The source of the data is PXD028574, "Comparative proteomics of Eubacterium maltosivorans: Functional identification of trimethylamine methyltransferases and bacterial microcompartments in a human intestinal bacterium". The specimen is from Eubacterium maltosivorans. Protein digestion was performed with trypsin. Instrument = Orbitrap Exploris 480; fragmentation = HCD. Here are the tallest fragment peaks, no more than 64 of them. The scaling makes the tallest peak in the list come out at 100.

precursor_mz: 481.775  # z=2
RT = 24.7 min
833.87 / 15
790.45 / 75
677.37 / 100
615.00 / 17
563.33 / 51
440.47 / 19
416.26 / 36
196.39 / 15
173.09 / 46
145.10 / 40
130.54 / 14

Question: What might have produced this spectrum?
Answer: TALNFLQR
How sure: 99%

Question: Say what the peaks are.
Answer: 416.26 = y3, 563.33 = y4, 677.37 = y5, 790.45 = y6, 173.09 = b2, 145.10 = a2

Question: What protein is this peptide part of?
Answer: Probable nicotinate-nucleotide pyrophosphorylase [carboxylating] (nadC, A0A4P9C6X5), residues 103 to 110.

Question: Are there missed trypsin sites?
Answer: No, none.